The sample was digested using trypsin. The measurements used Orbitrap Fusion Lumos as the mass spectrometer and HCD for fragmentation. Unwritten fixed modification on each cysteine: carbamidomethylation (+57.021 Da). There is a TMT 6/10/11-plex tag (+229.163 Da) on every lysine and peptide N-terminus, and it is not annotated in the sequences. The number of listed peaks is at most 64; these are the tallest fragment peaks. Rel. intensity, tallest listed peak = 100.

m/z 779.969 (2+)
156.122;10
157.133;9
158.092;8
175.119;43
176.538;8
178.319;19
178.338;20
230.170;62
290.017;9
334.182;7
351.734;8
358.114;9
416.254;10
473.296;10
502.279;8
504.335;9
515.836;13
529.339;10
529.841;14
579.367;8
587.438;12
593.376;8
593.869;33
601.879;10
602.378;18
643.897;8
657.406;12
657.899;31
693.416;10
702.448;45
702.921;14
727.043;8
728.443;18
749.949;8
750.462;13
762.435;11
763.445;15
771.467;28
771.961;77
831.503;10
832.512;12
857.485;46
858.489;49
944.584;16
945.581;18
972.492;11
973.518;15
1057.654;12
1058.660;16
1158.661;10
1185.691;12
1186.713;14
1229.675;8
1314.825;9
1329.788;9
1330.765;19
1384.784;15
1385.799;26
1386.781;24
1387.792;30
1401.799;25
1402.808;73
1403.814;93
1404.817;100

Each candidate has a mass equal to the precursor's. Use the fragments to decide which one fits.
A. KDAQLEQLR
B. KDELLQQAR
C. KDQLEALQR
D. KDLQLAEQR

B

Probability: 0.99
What each peak is:
158.092 → y1-17
175.119 → y1
230.170 → tag ion
502.279 → y4
529.339 → b5^2
587.438 → b1
593.376 → b6^2
657.406 → b7^2
702.448 → b2
728.443 → y6
771.467 → precursor-17^2
831.503 → b3
857.485 → y7
858.489 → y7 isotope
944.584 → b4
945.581 → b4 isotope
972.492 → y8
1057.654 → b5